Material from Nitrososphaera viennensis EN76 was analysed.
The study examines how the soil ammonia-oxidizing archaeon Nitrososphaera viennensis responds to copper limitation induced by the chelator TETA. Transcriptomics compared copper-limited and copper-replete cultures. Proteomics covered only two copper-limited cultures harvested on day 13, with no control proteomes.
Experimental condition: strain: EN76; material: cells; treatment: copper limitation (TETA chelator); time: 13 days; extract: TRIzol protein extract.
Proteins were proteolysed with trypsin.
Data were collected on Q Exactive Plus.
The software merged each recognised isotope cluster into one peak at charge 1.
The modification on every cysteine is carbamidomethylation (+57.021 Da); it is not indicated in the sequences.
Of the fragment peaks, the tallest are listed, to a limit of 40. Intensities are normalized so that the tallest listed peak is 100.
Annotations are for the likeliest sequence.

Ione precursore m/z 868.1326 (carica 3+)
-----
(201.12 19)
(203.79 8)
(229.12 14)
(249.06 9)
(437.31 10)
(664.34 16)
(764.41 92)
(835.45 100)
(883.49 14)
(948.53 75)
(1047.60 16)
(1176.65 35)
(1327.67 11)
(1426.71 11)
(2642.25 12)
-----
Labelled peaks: 764.41 is y7 | 835.45 is y8 +A | 948.53 is y9 +I | 1047.60 is y10 +V | 1176.65 is y11 +E | 883.49 is b8 | 1327.67 is b12 | 664.34 is b12(2+) | 201.12 is int TV | 229.12 is int ID
Rank 1: KPTVTELNIDDTVEVIAGPFKGMK (prob. 90%)
Elemental formula: C116H192N28O37S | Theoretical neutral mass: 2601.3724 Da | Precursor mass error: +1.4 ppm | Matched intensity: 89% | Bonds covered: 7 of 23 | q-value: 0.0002 | Precursor neutral mass: 2601.376 Da | Residues the ladder does not order: K1-N8, I9-T12, G18-K24